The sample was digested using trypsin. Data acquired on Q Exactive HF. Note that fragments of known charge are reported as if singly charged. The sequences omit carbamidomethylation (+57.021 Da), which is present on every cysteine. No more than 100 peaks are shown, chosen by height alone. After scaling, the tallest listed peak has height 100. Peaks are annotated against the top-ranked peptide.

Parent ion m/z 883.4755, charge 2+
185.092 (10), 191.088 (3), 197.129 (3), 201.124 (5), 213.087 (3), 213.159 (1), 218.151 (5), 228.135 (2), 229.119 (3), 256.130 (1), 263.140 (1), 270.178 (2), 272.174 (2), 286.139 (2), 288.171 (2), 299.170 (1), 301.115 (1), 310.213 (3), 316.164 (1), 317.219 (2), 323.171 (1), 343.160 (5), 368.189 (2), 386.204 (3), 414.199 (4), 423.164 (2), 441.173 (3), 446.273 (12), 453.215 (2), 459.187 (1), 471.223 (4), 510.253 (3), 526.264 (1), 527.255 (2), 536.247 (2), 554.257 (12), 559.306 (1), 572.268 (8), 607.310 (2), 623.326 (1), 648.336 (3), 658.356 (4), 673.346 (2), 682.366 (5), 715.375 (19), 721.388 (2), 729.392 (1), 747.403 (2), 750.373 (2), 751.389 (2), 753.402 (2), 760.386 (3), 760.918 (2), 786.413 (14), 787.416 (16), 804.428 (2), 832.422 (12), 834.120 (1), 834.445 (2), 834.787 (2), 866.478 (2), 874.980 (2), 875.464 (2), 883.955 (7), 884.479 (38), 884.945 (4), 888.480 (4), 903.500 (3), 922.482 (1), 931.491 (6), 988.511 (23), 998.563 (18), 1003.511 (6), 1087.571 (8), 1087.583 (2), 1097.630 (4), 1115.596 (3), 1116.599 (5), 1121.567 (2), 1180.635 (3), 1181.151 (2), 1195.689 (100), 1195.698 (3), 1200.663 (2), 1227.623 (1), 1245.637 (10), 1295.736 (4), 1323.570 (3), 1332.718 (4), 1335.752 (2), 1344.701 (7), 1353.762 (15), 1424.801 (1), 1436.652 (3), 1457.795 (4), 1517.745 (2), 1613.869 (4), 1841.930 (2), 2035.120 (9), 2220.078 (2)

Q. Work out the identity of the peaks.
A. y4 at 446.273, y6 at 658.356, y7 at 715.375, y8 at 786.413, y10 at 998.563, y11 at 1097.630, y13 at 1295.736, b2 at 229.119, b3 at 286.139, b4 at 343.160, b5 at 414.199, b6 at 471.223, b7 at 572.268, b7-H2O at 554.257, b9-H2O at 750.373, a2 at 201.124, a5 at 386.204, LGG internal at 228.135, GTP internal at 256.130, LGGA internal at 299.170, PVL internal at 310.213

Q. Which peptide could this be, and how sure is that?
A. DLGGAGTPVLVAGPDGTLR
Confidence: very strong, 99%

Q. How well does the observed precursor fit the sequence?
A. The m/z should be 883.4758 in theory, so the error is -0.3 ppm.

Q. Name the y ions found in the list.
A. y4, y6, y7, y8, y10, y11 and y13.

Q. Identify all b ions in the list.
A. b2, b3, b4, b5, b6 and b7.

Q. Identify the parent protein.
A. Cytidine deaminase (SRIMR7_27515, A0ABY3Z811), residues 97 to 115.